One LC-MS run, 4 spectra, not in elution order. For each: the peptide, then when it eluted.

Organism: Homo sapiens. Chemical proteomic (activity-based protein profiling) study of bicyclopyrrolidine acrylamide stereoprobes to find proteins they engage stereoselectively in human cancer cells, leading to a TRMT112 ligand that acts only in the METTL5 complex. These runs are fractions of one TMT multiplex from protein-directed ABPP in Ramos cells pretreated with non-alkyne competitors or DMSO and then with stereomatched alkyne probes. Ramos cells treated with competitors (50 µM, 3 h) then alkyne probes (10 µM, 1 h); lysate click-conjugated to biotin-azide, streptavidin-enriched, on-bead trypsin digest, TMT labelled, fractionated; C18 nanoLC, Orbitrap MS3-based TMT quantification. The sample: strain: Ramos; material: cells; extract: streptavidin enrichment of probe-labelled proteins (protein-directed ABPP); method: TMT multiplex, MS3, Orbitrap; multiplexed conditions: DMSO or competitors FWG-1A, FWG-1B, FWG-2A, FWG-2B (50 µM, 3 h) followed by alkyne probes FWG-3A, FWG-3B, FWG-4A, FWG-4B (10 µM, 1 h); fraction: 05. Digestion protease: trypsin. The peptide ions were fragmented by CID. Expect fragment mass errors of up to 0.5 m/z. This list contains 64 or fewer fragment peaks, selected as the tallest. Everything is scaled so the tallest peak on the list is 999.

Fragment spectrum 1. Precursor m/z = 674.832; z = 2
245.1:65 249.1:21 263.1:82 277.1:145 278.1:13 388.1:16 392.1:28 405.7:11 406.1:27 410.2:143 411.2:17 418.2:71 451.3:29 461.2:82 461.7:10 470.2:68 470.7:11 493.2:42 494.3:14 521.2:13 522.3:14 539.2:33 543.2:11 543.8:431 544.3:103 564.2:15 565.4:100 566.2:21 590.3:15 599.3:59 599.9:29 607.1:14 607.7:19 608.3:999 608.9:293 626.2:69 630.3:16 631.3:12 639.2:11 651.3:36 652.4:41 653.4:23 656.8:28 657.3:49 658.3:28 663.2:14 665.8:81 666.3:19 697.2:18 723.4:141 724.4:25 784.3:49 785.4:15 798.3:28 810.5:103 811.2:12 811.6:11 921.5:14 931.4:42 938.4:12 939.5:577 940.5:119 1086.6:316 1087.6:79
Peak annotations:
* 263.1 = y2
* 410.2 = y3
* 539.2 = y4
* 626.2 = y5
* 784.3 = y7
* 931.4 = y8
* 418.2 = b1
* 565.4 = b2
* 652.4 = b3
* 723.4 = b4
* 810.5 = b5
* 939.5 = b6
* 1086.6 = b7
* 245.1 = y2-18
* 392.1 = y3-18
* 665.8 = parent-18^2
* 411.2 = y3 13C
* 566.2 = b2 13C
* 653.4 = b3 13C
* 724.4 = b4 13C
* 785.4 = y7 13C
* 940.5 = b6 13C
* 1087.6 = b7 13C
Top hit: [TMTpro]-LFSASEFED [secure, 99%]
Elution time: 107.0 minutes

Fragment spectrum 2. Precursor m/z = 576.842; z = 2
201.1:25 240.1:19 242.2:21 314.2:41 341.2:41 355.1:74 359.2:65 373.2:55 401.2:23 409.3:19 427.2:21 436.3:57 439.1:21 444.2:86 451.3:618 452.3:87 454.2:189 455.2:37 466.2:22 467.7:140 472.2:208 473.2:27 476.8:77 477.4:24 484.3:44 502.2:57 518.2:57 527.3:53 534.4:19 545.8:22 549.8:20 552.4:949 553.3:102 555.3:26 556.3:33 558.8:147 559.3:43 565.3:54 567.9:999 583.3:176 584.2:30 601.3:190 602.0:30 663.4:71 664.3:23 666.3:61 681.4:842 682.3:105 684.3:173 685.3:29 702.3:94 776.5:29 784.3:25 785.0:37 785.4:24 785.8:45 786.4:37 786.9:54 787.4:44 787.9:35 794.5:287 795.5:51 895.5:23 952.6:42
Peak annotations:
* 451.3 = y1
* 552.4 = y2
* 681.4 = y3
* 794.5 = y4
* 895.5 = y5
* 952.6 = y6
* 476.8 = y6^2
* 201.1 = b2
* 359.2 = b4
* 472.2 = b5
* 601.3 = b6
* 702.3 = b7
* 534.4 = y2-18
* 663.4 = y3-18
* 776.5 = y4-18
* 467.7 = y6-18^2
* 240.1 = b3-18
* 341.2 = b4-18
* 454.2 = b5-18
* 583.3 = b6-18
* 684.3 = b7-18
* 444.2 = a5
* 567.9 = parent-18^2
* 452.3 = y1 13C
* 455.2 = b5-18 13C
* 473.2 = b5 13C
* 553.3 = y2 13C
* 584.2 = b6-18 13C
* 682.3 = y3 13C
* 685.3 = b7-18 13C
* 795.5 = y4 13C
Top hit: VTGTLETK[TMTpro] [secure, 99%]
Elution time: 21.1 minutes

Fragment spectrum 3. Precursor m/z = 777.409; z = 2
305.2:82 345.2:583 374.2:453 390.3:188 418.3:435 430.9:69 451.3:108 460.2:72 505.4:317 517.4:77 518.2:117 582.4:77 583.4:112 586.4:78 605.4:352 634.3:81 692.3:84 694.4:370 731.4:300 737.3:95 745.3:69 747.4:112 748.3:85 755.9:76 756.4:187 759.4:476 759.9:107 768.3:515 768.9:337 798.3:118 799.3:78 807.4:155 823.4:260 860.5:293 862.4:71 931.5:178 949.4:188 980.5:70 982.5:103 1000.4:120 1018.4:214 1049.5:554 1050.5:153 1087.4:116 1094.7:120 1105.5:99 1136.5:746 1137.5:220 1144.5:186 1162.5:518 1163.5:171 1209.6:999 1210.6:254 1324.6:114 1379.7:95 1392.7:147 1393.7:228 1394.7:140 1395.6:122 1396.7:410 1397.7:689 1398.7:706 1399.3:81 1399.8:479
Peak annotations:
* 345.2 = y3
* 460.2 = y4
* 694.4 = y6
* 823.4 = y7
* 1049.5 = y9
* 1136.5 = y10
* 418.3 = b1
* 505.4 = b2
* 731.4 = b4
* 860.5 = b5
* 931.5 = b6
* 1094.7 = b7
* 1209.6 = b8
* 1379.7 = b10
* 390.3 = a1
* 768.3 = parent-18^2
* 1050.5 = y9 13C
* 1137.5 = y10 13C
* 1210.6 = b8 13C
Top hit: [TMTpro]-LSPEEAYDLGR [secure, 99%]
Elution time: 64.3 minutes

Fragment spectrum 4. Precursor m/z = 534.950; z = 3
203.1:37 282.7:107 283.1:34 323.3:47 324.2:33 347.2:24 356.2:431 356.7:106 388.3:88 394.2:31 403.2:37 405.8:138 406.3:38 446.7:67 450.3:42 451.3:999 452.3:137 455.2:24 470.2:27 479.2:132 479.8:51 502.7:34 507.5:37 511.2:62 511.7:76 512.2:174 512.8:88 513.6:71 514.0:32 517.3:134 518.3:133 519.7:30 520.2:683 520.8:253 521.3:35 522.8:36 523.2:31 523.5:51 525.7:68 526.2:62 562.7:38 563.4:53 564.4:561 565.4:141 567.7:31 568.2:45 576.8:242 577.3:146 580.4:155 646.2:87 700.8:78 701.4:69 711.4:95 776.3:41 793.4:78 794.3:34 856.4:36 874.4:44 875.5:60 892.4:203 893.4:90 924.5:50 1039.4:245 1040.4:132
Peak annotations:
* 451.3 = y1
* 564.4 = y2
* 282.7 = y2^2
* 711.4 = y3
* 356.2 = y3^2
* 405.8 = y4^2
* 479.2 = y5^2
* 700.8 = y9^2
* 203.1 = b2
* 403.2 = b4
* 517.3 = b5
* 646.2 = b6
* 793.4 = b7
* 892.4 = b8
* 446.7 = b8^2
* 1039.4 = b9
* 520.2 = b9^2
* 576.8 = b10^2
* 776.3 = b7-17
* 388.3 = b7-18^2
* 874.4 = b8-18
* 452.3 = y1 13C
* 565.4 = y2 13C
* 794.3 = b7 13C
* 893.4 = b8 13C
* 1040.4 = b9 13C
Top hit: TTAENEFVM[Oxidation]LK[TMTpro] [secure, 99%]
Elution time: 60.5 minutes